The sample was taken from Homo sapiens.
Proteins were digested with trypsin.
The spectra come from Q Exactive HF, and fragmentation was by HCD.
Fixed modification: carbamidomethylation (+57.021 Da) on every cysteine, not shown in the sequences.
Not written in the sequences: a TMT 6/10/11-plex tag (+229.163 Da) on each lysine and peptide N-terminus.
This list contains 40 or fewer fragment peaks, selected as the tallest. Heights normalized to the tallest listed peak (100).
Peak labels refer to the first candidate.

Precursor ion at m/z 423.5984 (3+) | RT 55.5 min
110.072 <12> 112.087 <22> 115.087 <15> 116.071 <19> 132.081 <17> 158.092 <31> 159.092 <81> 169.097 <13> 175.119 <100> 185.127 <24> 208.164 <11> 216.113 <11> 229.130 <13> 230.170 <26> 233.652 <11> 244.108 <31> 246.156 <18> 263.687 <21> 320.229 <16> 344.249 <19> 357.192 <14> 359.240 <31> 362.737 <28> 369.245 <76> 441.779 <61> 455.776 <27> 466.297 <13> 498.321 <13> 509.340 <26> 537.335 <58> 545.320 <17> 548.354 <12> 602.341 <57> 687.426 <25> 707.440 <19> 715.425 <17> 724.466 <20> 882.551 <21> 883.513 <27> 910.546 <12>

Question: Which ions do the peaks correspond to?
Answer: y1 +R at 175.119, y2 +A at 246.156, y3 +L at 359.240, y4 +W at 545.320, y5 +G at 602.341, y6 +L at 715.425, y8 +PA at 883.513, b5 at 724.466, b5(2+) at 362.737, b6 +W at 910.546, b6(2+) at 455.776, y1-NH3 at 158.092, y2-NH3 at 229.130, b2-NH3 at 466.297, b2-NH3(2+) at 233.652, b3-NH3 at 537.335, b5-NH3 at 707.440, a6 at 882.551, int. PA at 169.097, int. AL at 185.127, int. GW-CO at 216.113, int. GW at 244.108, int. LGW at 357.192, imm R-NH3 at 112.087, imm W at 159.092, whole tag at 230.170

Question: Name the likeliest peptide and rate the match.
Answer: RPALGWLAR
Est. probability: 99%